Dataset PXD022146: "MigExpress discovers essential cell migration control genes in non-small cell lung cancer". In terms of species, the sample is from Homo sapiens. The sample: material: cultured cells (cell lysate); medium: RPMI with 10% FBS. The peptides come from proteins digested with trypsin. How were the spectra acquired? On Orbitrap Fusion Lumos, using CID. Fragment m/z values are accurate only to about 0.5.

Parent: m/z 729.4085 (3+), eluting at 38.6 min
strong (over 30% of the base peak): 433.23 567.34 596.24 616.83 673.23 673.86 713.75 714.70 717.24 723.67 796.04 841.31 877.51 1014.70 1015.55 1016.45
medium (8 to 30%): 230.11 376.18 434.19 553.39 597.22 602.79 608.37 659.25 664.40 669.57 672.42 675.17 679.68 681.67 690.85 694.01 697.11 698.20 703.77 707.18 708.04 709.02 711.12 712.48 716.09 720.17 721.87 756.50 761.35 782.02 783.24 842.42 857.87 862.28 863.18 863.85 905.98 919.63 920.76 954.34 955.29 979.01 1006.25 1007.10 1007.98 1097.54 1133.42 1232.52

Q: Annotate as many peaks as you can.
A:
376.18	y1 +K(tmt)
433.23	y2 +G
596.24	y3 +Y
841.31	y5 +NM
954.34	y6 +L
857.87	y12++
1133.42	b7
567.34	b7++
1232.52	b8 +V
616.83	b8++
673.23	b9++ +L
796.04	b11++ +NM
877.51	b12++ +Y
905.98	b13++ +G
664.40	b9-H2O++
723.67	p-H2O+++
434.19	y2 13C
597.22	y3 13C
842.42	y5 13C
955.29	y6 13C

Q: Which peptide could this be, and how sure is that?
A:
- (tmt)-LERETFQVLNMYGK(tmt) (99%)